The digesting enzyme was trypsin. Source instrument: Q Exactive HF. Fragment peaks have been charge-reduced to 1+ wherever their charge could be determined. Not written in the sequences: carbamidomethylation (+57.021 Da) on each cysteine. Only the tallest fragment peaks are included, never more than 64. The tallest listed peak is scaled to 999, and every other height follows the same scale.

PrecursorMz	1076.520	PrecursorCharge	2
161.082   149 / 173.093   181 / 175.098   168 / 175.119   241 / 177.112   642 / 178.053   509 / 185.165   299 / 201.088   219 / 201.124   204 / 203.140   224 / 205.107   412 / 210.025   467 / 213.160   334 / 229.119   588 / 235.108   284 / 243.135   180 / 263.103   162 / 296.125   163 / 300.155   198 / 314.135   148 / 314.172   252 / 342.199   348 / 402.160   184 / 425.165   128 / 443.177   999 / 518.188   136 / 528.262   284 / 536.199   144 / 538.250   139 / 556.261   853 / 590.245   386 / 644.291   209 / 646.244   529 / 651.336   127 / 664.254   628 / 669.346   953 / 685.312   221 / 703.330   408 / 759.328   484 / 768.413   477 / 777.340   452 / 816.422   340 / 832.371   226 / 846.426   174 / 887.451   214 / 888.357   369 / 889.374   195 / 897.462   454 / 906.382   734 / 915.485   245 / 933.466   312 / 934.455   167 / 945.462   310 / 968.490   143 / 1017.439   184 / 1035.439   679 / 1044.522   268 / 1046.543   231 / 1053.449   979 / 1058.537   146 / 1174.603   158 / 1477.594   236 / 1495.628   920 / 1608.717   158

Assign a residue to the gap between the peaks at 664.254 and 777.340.
The gap equals 113.086 and corresponds to leucine or isoleucine (L/I), which has a residue mass of 113.084.

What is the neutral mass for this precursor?
2151.025 Da, which is the difference m/z − 1.00728 multiplied by 2.

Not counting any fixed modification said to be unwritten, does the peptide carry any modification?
Nope.

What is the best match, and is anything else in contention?
DFDGTGALEFPSEEILVEAL, firm, 99%

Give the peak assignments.
443.177 internal PSEE, 1053.449 b10, 669.346 internal PSEEIL, 1495.628 b14, 556.261 internal PSEEI, 906.382 b9, 1035.439 b10-H2O, 664.254 b7, 646.244 b7-H2O, 759.328 b8-H2O, 777.340 b8, 888.357 b9-H2O, 342.199 internal LVE, 235.108 a2, 314.172 y3-H2O, 1477.594 b14-H2O, 203.140 y2, 300.155 internal VEA, 296.125 internal PSE-H2O, 263.103 b2, 1608.717 b15, 314.135 internal PSE, 536.199 b5, 518.188 b5-H2O

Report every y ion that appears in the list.
y2.

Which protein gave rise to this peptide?
Serine/arginine (SR)-type shuttling mRNA binding protein NPL3 (NPL3, Q01560, Saccharomyces cerevisiae), residues 236 to 255.

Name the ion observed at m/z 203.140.
For m/z 203.140, the assignment is y2: the last 2 residues (AL), charge 1+.

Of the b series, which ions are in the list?
b2, b5, b7, b8, b9, b10, b14 and b15.